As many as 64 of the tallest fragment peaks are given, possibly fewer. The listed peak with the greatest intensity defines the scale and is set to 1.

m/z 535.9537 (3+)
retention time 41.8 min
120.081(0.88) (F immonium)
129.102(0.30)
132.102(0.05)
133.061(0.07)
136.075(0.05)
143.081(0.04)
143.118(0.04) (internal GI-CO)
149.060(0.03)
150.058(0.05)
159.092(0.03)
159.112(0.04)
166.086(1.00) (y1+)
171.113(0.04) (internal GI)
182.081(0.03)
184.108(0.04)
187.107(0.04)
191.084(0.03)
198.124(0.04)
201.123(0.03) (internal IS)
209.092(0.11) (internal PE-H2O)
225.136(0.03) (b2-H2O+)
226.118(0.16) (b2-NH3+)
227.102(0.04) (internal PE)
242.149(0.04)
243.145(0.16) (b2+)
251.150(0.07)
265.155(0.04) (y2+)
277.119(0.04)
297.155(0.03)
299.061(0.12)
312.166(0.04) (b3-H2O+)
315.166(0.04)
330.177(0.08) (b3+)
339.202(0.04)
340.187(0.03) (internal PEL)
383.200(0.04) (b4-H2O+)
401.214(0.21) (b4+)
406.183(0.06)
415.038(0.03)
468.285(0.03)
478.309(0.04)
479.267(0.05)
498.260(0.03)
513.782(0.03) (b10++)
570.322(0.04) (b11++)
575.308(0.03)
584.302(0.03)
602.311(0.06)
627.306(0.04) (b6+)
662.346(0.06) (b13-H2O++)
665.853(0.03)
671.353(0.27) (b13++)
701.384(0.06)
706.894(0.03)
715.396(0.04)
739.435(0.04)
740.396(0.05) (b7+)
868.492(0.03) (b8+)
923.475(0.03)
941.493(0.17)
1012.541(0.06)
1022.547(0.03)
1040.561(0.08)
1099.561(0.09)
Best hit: NKSAPELKTGISDVF
Reliability: 0.99
Modifications: none | Molecular formula: C71H116N18O24 | Bond coverage: 10 of 14 | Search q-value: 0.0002 | Protein: Nucleolin (NCL, P19338) | Position in protein: 317-331 | Species: Homo sapiens | Precursor neutral mass: 1604.839 Da

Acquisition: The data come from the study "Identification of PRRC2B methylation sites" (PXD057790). The origin of the sample is Homo sapiens. Experimental condition: strain: HEK 293T; extract: chymotrypsin digest. Protein cleavage by chymotrypsin. The instrument in this experiment was Q Exactive; ions were fragmented by HCD.